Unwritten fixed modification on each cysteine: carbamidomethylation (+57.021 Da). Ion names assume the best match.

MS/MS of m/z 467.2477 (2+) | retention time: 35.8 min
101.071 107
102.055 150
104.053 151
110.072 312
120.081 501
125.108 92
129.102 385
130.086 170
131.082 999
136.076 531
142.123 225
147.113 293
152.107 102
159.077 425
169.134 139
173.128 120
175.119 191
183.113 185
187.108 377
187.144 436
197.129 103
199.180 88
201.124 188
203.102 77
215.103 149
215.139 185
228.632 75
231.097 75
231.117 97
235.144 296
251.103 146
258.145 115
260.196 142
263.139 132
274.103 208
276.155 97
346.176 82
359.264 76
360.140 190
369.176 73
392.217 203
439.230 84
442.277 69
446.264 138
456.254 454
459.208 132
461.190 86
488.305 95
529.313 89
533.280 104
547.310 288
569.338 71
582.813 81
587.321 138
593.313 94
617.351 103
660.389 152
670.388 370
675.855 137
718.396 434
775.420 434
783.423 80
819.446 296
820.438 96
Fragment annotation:
ion	m/z
immonium E	102.055
y_1-H2O	129.102
y_1-NH3	130.086
a_2	131.082
y_1	147.113
b_2	159.077
y_2-H2O	258.145
b_3	274.103
y_2	276.155
b_4-H2O	369.176
y_4	446.264
y_5	547.310
y_6	660.389
y_7	775.420
Putative peptide: SADLTGLEK
Probability correct: 0.99
Mods: none; Calculated monoisotopic mass: 932.4815 Da; Mass error: -0.7 ppm; Intensity explained: 31%; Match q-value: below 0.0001; From protein: Laminin subunit beta-3 (LAMB3, Q13751); Organism: Homo sapiens; Measured neutral mass: 932.481 Da; Order not shown by the fragments: S1-A2, G6-L7

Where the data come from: Source organism: Homo sapiens. Label-free proteomic comparison of the two craniopharyngioma subtypes, adamantinomatous (ACP) and papillary (PCP), using frozen tumor tissue. Six ACP and six PCP tumors were each analysed by single-run LC-MS/MS to find subtype-associated protein changes. Conditions of this sample: material: tumor tissue; clinical group: papillary craniopharyngioma. Digestion of the proteins employed trypsin. Instrument: Q Exactive Plus (fragmentation by HCD).